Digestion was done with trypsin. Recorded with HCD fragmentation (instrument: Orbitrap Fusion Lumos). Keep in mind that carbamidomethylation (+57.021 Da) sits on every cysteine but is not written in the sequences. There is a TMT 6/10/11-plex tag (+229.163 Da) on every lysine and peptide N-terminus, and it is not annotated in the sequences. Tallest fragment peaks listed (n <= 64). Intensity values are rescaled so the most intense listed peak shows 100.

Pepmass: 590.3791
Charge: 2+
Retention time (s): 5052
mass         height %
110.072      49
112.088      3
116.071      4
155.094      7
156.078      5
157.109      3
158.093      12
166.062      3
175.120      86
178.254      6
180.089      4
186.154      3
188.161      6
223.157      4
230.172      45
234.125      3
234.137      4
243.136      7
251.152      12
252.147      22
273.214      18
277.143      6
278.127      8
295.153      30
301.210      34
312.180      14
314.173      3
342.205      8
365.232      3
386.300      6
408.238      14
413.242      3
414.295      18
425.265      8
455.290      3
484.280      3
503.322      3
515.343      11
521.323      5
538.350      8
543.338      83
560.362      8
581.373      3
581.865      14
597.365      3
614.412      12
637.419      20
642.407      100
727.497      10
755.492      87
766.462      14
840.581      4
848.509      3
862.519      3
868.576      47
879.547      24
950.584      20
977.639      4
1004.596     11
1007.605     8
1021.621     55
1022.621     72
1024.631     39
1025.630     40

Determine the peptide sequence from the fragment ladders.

The neutral mass of the precursor (m/z 590.3791, 2+) is 1178.744 Da.

The y series is read from the C-terminus and starts from water plus a proton (19.018):
y1 175.120: +156.102 = R
y2 312.180: +137.060 = H
y3 425.265: +113.085 = L/I
y4 538.350: +113.085 = L/I
y5 637.419: +99.069 = V
y6 766.462: +129.043 = E
y7 879.547: +113.085 = L/I
From: last y ion; to: whole peptide (MH+); difference: 300.20 = A with the terminal +229.16

b series, read from the N-terminus, starting from a proton (1.007):
b1 301.210: +300.203 = A with the terminal +229.16
b2 414.295: +113.085 = L/I
b3 543.338: +129.043 = E
b4 642.407: +99.069 = V
b5 755.492: +113.085 = L/I
b6 868.576: +113.084 = L/I
The whole peptide (MH+ - H2O) lies 293.16 above the last b ion, matching a gap that may be H + R (this step gives no order)

The peptide comes out as ALEVILHR, calculated mass 1178.734 Da. Note that the steps do not separate L from I.

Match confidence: high, 99%
What each peak is:
175.120,y1 +R
312.180,y2 +H
425.265,y3 +L
538.350,y4 +I
637.419,y5 +V
766.462,y6 +E
879.547,y7 +L
301.210,b1 +A
414.295,b2 +L
543.338,b3 +E
642.407,b4 +V
755.492,b5 +I
868.576,b6 +L
503.322,b7²⁺ +H
157.109,y1-H2O
158.093,y1-NH3
295.153,y2-NH3
408.238,y3-NH3
521.323,y4-NH3
862.519,y7-NH3
273.214,a1
386.300,a2
515.343,a3
614.412,a4
727.497,a5
840.581,a6
581.373,precursor-H2O²⁺
581.865,precursor-NH3²⁺
223.157,internal-LH-CO
243.136,internal-LE
251.152,internal-LH
342.205,internal-LEV
455.290,internal-LEVI
110.072,imm H
112.088,imm R-NH3
230.172,cleaved tag